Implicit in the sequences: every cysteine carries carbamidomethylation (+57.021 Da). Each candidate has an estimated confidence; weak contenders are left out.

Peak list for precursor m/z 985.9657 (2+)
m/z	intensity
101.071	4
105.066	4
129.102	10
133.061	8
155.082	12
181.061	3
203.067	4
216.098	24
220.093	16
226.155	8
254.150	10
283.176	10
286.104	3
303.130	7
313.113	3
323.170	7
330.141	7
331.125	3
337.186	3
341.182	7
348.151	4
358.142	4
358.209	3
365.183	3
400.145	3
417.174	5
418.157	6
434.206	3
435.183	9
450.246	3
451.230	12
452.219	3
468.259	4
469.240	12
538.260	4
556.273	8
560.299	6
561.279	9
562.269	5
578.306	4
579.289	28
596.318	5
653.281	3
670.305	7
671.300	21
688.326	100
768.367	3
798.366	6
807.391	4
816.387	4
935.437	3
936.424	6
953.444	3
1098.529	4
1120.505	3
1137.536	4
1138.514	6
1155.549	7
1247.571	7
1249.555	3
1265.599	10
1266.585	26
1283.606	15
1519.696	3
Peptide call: QGPGKQPMETTQPGVSQSN 99%
PTMs: none | Share of listed intensity explained: 79% | Bond coverage: 9 of 18 | Protein match: Testis-specific Y-encoded-like protein 5 (TSPYL5, Q86VY4) | Measured neutral mass: 1969.917 Da | Order not fixed by the main ion series: Q1-K5, P7-E9, P13-V15
Identified fragments: 688.326 (y7); 579.289 (b6-NH3); 1266.585 (b12-NH3); 216.098 (internal SQ); 671.300 (y7-NH3); 220.093 (y2); 1283.606 (b12); 155.082 (internal GP); 469.240 (internal PGVSQ); 451.230 (b5-NH3); 1265.599 (b12-H2O); 283.176 (internal PGK); 254.150 (internal PGV); 435.183 (y4); 556.273 (internal PGVSQS); 133.061 (y1); 1155.549 (b11); 303.130 (internal SQS); 330.141 (y3-H2O); 341.182 (internal PGVS); 798.366 (y8-H2O); 1138.514 (b11-NH3); 936.424 (b9-NH3); 418.157 (y4-NH3); 596.318 (b6); 417.174 (y4-H2O); 101.071 (a1); 468.259 (b5); 348.151 (y3); 578.306 (b6-H2O); 358.142 (internal PME); 816.387 (y8); 807.391 (b8-NH3); 1137.536 (b11-H2O); 203.067 (y2-NH3); 331.125 (y3-NH3); 450.246 (b5-H2O); 953.444 (b9); 935.437 (b9-H2O)

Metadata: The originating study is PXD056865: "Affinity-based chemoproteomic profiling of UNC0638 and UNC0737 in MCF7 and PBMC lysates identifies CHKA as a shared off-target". Species sampled: Homo sapiens. The sample: strain: MCF7; material: whole cell lysate; extract: affinity pull-down on immobilised UNC0965 (biotinylated UNC0638). Cleaved with trypsin. Instrument = Q Exactive. These are deconvoluted peaks, so an ion of higher charge, the precursor included, can appear at its 1+ m/z.